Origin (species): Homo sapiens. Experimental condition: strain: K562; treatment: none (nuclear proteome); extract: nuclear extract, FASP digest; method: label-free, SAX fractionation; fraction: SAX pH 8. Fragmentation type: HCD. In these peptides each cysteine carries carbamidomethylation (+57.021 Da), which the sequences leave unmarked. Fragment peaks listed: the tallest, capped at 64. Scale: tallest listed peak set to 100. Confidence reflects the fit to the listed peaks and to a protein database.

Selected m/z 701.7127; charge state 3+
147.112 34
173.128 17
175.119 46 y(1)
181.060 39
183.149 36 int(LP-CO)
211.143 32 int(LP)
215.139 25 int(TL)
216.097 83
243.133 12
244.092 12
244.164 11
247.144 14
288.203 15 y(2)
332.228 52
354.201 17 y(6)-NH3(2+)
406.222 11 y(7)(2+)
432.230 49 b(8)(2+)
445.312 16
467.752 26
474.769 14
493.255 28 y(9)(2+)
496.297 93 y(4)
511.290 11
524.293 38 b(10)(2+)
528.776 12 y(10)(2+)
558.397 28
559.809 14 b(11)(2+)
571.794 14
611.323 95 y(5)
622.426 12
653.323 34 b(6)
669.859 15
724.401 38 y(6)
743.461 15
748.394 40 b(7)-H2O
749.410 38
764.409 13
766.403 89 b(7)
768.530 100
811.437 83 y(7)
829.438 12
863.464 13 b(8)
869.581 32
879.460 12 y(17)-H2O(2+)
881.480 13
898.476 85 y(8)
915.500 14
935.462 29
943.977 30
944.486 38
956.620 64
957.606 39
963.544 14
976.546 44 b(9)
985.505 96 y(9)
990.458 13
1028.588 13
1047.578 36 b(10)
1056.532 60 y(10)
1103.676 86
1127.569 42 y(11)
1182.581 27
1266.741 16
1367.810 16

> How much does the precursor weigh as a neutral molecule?
That works out to 2102.116 Da: (m/z − 1.00728) × 3.

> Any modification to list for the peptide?
None to report.

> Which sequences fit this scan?
VDISHTLPIAASSSLDAHIR [99%]

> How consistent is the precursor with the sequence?
By calculation the m/z is 701.7113, which means an error of +2.0 ppm.

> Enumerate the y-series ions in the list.
y1, y2, y4, y5, y6, y7, y8, y9, y10 and y11.

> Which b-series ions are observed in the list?
b6, b7, b8, b9, b10 and b11.